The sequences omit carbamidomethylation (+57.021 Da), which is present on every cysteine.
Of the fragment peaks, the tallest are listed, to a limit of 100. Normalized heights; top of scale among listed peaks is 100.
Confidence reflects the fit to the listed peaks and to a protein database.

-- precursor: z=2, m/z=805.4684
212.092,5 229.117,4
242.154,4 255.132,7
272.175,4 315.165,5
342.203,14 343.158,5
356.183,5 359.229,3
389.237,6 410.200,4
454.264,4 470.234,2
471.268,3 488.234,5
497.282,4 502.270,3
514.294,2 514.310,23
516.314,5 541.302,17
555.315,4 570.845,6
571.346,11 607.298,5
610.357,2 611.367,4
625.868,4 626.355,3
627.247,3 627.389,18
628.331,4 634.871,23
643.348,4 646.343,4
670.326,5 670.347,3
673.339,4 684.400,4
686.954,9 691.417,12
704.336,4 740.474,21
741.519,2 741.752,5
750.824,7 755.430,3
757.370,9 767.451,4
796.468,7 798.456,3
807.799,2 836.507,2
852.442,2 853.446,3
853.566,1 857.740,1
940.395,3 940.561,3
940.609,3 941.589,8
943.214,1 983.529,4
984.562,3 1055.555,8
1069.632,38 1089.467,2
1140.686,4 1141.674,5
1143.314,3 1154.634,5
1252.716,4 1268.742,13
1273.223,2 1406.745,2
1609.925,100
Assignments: 229.117 is b2; 272.175 is y2; 342.203 is b3; 497.282 is y4-NH3; 514.310 is y4; 541.302 is b5; 570.845 is y10^2+; 610.357 is y5-NH3; 625.868 is y11-H2O^2+; 626.355 is y11-NH3^2+; 627.389 is y5; 634.871 is y11^2+; 670.347 is b6; 691.417 is y12^2+; 740.474 is y6; 757.370 is b7; 796.468 is p-H2O^2+; 852.442 is b8-H2O; 853.446 is b8-NH3; 853.566 is y7; 940.609 is y8; 983.529 is b9; 1069.632 is y9; 1140.686 is y10; 1268.742 is y11; 1609.925 is p
Candidate: DIIQAESIIINKPR (99%)
Modified residues: none | Calculated mass: 1608.9199 Da | Mass error: +1.5 ppm

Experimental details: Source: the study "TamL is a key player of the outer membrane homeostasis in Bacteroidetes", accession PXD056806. The sample was taken from Flavobacterium johnsoniae. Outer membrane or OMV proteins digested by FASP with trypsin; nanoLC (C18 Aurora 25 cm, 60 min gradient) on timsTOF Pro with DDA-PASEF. Sample conditions: medium: CYE medium. Proteolysis: trypsin. Recorded on timsTOF Pro.